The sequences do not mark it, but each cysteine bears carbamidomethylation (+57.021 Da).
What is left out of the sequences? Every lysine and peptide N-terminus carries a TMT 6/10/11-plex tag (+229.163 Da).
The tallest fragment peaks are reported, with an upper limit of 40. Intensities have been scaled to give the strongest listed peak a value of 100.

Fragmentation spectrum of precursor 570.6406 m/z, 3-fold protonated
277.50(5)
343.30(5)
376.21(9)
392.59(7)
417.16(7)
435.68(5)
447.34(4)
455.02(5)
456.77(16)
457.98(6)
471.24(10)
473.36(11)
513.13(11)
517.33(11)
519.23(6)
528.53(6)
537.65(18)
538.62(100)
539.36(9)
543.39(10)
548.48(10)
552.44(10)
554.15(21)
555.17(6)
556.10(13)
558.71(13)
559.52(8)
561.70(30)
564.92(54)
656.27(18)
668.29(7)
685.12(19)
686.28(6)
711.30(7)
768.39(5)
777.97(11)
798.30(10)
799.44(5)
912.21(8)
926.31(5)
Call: LQGQQQLMHQNR
ID confidence: confident
Next best: none found
Error: +0.3 ppm
Share of listed intensity explained: 39%
Cleavages seen: 9 of 11
Protein match: Nuclear receptor coactivator 1 (Ncoa1, P70365)
Species: Mus musculus
Observed mass: 1708.900 Da
Order taken from the database: L1-Q2, G3-Q4
Interpreted peaks: 564.92 prec-H2O^3, 554.15 y4, 685.12 y5, 656.27 b4, 456.77 b6^2 or y11^3, 513.13 b7^2, 798.30 y6, 471.24 b2, 417.16 y3, 711.30 b10^2, 555.17 y4 iso1, 686.28 y5 iso1, 277.50 y4^2, 799.44 y6 iso1, 926.31 y7, 768.39 b11^2

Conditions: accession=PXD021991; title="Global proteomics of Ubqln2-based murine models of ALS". The study covers Homo sapiens and Mus musculus. Sample conditions: material: hippocampus; tmt channels: Ubqln2 knockout and wild type littermates mixed; method: TMT10-plex SPS-MS3, Orbitrap Fusion; fraction: 7. Peptides were generated by digestion with trypsin. Note that fragmentation was by CID. Fragments were measured at unit resolution, so match them within 0.5 m/z.